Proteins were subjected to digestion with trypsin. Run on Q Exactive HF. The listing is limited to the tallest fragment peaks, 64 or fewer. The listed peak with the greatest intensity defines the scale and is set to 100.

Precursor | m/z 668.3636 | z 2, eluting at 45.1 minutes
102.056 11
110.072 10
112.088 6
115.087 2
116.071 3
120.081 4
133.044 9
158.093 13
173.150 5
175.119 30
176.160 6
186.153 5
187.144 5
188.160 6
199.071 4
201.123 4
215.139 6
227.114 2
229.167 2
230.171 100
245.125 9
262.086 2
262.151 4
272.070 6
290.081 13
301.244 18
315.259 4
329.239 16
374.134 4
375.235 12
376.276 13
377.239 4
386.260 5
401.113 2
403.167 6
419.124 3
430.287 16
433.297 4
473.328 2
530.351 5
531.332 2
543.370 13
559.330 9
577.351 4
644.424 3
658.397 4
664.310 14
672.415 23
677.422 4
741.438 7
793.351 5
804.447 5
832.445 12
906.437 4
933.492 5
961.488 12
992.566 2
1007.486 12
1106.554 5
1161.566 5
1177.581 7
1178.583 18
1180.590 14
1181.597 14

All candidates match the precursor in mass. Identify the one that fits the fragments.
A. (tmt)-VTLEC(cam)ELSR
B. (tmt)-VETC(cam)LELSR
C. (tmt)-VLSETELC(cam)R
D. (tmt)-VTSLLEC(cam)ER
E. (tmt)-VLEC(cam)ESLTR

The answer is A.

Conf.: near certain
Peak labels:
- E immonium, 102.056
- R-NH3 immonium, 112.088
- C(cam) immonium, 133.044
- y1-NH3, 158.093
- y1, 175.119
- tag ion, 230.171
- y2-NH3, 245.125
- y2, 262.151
- a1, 301.244
- b1, 329.239
- y3, 375.235
- int EC(cam)E-H2O, 401.113
- int LEC(cam), 403.167
- int EC(cam)E, 419.124
- b2, 430.287
- b3, 543.370
- a4, 644.424
- y5, 664.310
- b4, 672.415
- y6, 793.351
- a5, 804.447
- b5, 832.445
- y7, 906.437
- a6, 933.492
- b6, 961.488
- y8, 1007.486